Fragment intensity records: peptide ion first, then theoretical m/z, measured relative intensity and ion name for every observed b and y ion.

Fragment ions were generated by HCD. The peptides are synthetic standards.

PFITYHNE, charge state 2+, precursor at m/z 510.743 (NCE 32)
[
148.060/400 y1
245.128/10000 b2
262.103/2000 y2
358.213/1200 b3
380.195/1500 b6^2
399.162/9702 y3
437.216/400 b7^2
459.260/500 b4
562.226/3201 y4
622.324/400 b5
663.273/5200 y5
776.357/8198 y6
923.426/5298 y7
]

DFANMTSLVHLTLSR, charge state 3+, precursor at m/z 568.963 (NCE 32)
[
175.119/1300 y1
262.151/600 y2
263.103/8501 b2
334.140/1801 b3
363.716/3601 y6^2
375.235/800 y3
413.251/1500 y7^2
448.183/800 b4
469.793/1200 y8^2
476.283/3701 y4
513.309/4099 y9^2
563.833/6201 y10^2
579.223/500 b5
589.367/5400 y5
629.353/4299 y11^2
686.374/3799 y12^2
721.893/6401 y13^2
726.426/10000 y6
825.494/6201 y7
938.578/2000 y8
1025.610/4199 y9
1126.658/3201 y10
1257.698/600 y11
]

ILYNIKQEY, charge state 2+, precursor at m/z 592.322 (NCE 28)
[
182.081/2100 y1
227.175/5898 b2
311.124/200 y2
390.239/500 b3
439.182/500 y3
479.237/800 y7^2
501.785/300 b8^2
504.282/1100 b4
535.779/300 y8^2
567.277/3201 y4
617.366/500 b5
680.361/1700 y5
745.461/200 b6
794.404/3201 y6
873.519/700 b7
957.468/10000 y7
1002.562/1300 b8
1070.552/1801 y8
]

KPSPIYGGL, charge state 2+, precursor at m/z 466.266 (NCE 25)
[
132.102/5601 y1
189.123/5298 y2
226.155/1400 b2
246.145/3201 y3
313.187/1000 b3
343.697/400 b6^2
372.208/1100 b7^2
400.719/800 b8^2
409.208/2800 y4
522.292/100 y5
523.324/5498 b5
619.345/1200 y6
686.387/7002 b6
706.377/600 y7
743.409/6602 b7
800.430/10000 b8
803.430/100 y8
]

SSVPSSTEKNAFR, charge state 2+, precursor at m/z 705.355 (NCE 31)
[
175.071/400 b2
175.119/200 y1
274.140/100 b3
476.746/400 y8^2
507.267/300 y4
520.262/600 y9^2
568.788/10000 y10^2
618.323/800 y11^2
635.362/500 y5
764.405/400 y6
865.453/400 y7
952.485/700 y8
1039.517/1000 y9
1136.569/4600 y10
]

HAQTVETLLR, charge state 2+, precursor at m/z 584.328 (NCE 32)
[
175.119/1600 y1
209.103/10000 b2
288.203/200 y2
337.162/700 b3
401.287/200 y3
438.210/300 b4
502.335/1200 y4
537.278/300 b5
631.377/1100 y5
666.321/200 b6
730.446/1200 y6
767.368/200 b7
831.493/3201 y7
880.452/200 b8
959.552/6499 y8
1030.589/5200 y9
]

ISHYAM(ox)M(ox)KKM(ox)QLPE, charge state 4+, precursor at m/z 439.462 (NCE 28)
[
148.060/2400 y1
201.123/800 b2
245.113/10000 y2
286.645/200 b5^2
338.182/800 b3
360.163/400 b6^2
433.680/200 b7^2
466.551/600 b11^3
497.728/200 b8^2
501.246/400 b4
504.245/1500 b12^3
518.762/200 y8^2
518.909/200 y12^3
536.596/800 b13^3
547.919/2400 y13^3
561.775/200 b9^2
572.283/400 b5
627.798/200 y10^2
699.322/2100 b11^2
709.330/500 y11^2
719.318/200 b6
755.864/200 b12^2
]

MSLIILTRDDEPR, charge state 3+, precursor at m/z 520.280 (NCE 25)
[
219.080/1400 b2
272.172/1500 y2
332.164/800 b3
401.214/400 y3
444.712/400 y7^2
445.248/300 b4
501.254/1300 y8^2
516.241/200 y4
557.796/5400 y9^2
614.338/5298 y10^2
670.880/6401 y11^2
714.396/10000 y12^2
]

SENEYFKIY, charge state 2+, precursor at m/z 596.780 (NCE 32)
[
182.081/7998 y1
217.082/10000 b2
295.165/3601 y2
331.125/2900 b3
367.200/200 y5^2
423.260/7798 y3
460.167/3101 b4
488.742/200 y7^2
570.329/5698 y4
623.231/1600 b5
733.392/4500 y5
770.299/1300 b6
862.435/1500 y6
898.394/400 b7
976.477/3501 y7
1011.478/1801 b8
1105.520/100 y8
]